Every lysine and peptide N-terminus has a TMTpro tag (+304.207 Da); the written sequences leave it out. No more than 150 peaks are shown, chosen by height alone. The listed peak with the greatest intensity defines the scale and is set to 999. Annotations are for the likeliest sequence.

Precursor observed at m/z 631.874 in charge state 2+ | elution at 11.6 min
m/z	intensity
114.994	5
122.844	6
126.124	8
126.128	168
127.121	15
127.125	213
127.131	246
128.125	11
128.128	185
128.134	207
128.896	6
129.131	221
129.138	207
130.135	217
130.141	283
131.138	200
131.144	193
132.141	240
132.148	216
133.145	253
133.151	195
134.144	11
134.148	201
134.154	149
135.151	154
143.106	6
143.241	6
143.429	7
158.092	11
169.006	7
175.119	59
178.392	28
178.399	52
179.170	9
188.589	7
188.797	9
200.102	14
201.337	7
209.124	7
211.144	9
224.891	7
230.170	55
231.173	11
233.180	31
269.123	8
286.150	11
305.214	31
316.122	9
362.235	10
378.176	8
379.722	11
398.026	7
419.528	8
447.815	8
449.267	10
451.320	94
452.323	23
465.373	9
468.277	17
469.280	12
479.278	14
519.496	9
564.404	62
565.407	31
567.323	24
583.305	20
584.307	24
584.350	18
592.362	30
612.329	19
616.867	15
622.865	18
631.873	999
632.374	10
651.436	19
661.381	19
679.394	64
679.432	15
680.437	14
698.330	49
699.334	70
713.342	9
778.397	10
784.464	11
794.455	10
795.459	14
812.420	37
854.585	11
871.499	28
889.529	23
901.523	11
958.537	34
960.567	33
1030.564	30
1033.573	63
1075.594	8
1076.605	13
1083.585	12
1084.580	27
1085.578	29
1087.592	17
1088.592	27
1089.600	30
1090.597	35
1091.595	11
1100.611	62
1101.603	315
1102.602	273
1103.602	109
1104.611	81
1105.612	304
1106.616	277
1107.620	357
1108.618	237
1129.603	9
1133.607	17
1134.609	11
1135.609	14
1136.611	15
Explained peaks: 126.124 -> reporter ion, 126.128 -> reporter ion, 127.121 -> reporter ion, 127.125 -> reporter ion, 127.131 -> reporter ion, 128.125 -> reporter ion, 128.128 -> reporter ion, 128.134 -> reporter ion, 129.131 -> reporter ion, 129.138 -> reporter ion, 130.135 -> reporter ion, 130.141 -> reporter ion, 131.138 -> reporter ion, 131.144 -> reporter ion, 132.141 -> reporter ion, 132.148 -> reporter ion, 133.145 -> reporter ion, 133.151 -> reporter ion, 134.144 -> reporter ion, 134.148 -> reporter ion, 134.154 -> reporter ion, 135.151 -> reporter ion, 158.092 -> y1-NH3, 175.119 -> y1, 286.150 -> y2-NH3, 305.214 -> intact tag, 479.278 -> b2, 567.323 -> y5-NH3, 584.350 -> y5, 592.362 -> b3, 622.865 -> prec-H2O^2+, 631.873 -> prec^2+, 632.374 -> prec^2+ isotope, 661.381 -> b4-H2O, 679.394 -> b4, 784.464 -> y7, 871.499 -> y8, 889.529 -> b6, 960.567 -> b7
Suggested sequence: SSLSPLAQR
Reliability: 0.90
Monoisotopic mass: 1261.7315 Da | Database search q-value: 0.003 | Protein's organism: Saccharomyces cerevisiae | Observed mass: 1261.733 Da

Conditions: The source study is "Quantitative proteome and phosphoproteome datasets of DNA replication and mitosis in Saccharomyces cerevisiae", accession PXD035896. The material is from Saccharomyces cerevisiae. Conditions of this sample: strain: W303; material: cells; genotype: wild type; medium: YEPD (yeast extract, peptone, glucose); method: TMT isobaric labelling. The peptides result from digestion with trypsin. MS/MS fragmentation: HCD.